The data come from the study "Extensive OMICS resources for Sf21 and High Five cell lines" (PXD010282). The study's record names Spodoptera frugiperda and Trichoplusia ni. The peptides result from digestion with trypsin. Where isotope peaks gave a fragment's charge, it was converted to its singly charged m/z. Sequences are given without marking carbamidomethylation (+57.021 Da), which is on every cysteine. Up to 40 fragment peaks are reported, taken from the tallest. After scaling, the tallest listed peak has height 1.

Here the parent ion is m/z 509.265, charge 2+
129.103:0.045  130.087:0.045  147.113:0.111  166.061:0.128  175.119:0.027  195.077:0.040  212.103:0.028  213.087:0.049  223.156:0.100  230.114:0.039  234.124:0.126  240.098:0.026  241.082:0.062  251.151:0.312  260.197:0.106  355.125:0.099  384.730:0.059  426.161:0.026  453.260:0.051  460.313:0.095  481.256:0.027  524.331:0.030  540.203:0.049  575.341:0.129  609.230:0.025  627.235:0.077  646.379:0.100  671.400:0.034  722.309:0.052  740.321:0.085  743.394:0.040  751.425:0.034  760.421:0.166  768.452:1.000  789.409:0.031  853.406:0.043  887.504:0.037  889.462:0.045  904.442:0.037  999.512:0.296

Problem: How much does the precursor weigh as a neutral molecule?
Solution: 1016.515 Da, the result of (m/z minus 1.00728) times 2.

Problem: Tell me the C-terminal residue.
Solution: K = lysine.

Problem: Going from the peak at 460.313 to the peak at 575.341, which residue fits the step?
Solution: It works out to 115.028, which fits aspartate (D) (residue mass 115.027).

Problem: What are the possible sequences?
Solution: QENADSLLK
Posterior probability: 99%

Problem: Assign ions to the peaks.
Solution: 129.103: y1-H2O, 130.087: y1-NH3, 147.113: y1, 230.114: a2, 240.098: b2-H2O, 241.082: b2-NH3, 260.197: y2, 355.125: b3-NH3, 426.161: b4-NH3, 460.313: y4, 540.203: b5-H2O, 575.341: y5, 627.235: b6-H2O, 646.379: y6, 740.321: b7-H2O, 743.394: y7-NH3, 760.421: y7, 853.406: b8-H2O, 889.462: y8